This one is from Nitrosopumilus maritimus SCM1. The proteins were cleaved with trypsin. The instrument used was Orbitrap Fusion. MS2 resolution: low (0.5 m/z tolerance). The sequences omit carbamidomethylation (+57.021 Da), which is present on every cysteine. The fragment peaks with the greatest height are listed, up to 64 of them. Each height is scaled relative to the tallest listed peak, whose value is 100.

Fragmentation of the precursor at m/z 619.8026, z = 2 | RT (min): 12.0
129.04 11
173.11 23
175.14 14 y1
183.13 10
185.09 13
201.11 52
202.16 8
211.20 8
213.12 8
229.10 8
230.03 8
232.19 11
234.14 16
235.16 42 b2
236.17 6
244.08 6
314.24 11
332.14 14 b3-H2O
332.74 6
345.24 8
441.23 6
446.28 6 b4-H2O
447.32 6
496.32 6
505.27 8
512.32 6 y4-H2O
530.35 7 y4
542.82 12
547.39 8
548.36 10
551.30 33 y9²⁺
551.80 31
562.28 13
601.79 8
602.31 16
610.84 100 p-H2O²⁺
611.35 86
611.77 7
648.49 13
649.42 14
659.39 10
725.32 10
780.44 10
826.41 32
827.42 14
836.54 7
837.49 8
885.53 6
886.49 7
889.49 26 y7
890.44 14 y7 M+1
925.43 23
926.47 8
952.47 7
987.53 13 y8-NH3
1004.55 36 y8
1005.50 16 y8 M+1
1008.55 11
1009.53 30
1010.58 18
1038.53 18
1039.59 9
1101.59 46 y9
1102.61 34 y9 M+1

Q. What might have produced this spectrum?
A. HPDNNMLLER, probability 0.99

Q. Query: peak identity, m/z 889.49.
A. What appears at m/z 889.49 is y7, namely the last 7 residues (NNMLLER), charge 1+.

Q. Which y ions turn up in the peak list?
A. y1, y4, y7, y8 and y9.

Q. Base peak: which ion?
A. That peak, m/z 610.84, is p-H2O²⁺: the whole peptide after loss of water.

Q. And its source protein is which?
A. Uncharacterized protein (Nmar_0665, A9A3D2), residues 439 to 448.